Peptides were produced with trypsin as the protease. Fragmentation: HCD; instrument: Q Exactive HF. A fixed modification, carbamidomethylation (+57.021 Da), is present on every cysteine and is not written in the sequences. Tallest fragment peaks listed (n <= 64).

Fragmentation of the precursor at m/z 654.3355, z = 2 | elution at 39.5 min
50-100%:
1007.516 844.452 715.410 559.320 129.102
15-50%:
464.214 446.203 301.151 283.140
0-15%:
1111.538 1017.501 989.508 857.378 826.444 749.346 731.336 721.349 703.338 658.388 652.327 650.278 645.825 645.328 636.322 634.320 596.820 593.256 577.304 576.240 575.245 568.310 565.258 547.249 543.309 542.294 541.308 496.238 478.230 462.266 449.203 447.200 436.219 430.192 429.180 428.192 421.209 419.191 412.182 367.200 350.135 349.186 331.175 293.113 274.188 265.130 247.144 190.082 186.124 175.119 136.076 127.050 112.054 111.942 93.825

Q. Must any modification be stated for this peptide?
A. Yes, this peptide carries deamidation on N1.

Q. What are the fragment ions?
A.
136.076 → imm(Y)
175.119 → y1
186.124 → internal GK
274.188 → y2
283.140 → b3-H2O
293.113 → internal YE
301.151 → b3
349.186 → internal GKY
350.135 → internal YEG
421.209 → internal KYE
436.219 → a4
446.203 → b4-H2O
449.203 → internal YEGV
462.266 → y4
464.214 → b4
478.230 → internal GKYE
541.308 → y5-H2O
542.294 → y5-NH3
559.320 → y5
565.258 → a5
568.310 → y10++
575.245 → b5-H2O
593.256 → b5
596.820 → y11++
645.328 → p-H2O++
645.825 → p-NH3++
650.278 → b6
658.388 → y6
715.410 → y7
721.349 → a7
731.336 → b7-H2O
749.346 → b7
826.444 → y8-H2O
844.452 → y8
989.508 → y9-H2O
1007.516 → y9

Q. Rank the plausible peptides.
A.
#1 N(+0.98)GKYEGVPSTVR	99%